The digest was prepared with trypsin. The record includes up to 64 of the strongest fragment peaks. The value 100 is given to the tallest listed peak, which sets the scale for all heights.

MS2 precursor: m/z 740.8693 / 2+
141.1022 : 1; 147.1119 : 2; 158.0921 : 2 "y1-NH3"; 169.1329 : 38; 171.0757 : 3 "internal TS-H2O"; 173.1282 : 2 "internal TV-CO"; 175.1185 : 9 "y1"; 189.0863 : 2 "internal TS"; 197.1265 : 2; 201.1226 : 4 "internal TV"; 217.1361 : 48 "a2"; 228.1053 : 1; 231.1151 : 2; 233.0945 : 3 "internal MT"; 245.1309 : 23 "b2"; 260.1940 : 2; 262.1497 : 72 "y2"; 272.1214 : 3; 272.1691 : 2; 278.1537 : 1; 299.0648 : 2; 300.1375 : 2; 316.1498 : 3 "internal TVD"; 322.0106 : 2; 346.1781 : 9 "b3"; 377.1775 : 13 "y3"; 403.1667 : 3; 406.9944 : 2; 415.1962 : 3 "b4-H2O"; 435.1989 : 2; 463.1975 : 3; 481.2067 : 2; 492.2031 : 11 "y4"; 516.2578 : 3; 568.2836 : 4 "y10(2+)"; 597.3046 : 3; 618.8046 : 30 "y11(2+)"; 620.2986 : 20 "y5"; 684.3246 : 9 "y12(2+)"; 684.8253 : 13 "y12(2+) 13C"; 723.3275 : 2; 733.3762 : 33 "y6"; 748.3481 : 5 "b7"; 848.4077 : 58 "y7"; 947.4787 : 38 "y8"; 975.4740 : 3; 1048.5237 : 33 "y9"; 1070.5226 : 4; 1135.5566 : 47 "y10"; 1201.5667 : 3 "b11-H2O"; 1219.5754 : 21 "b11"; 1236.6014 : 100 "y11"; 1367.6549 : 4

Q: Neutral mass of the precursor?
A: 1479.724 Da, obtained as 2 × (m/z − 1.00728).

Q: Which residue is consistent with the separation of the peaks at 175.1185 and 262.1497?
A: The spacing of 87.0312 matches serine (S), whose residue mass is 87.0320.

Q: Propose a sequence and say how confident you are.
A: IMTSTVDIKDDSR
Conf.: 0.99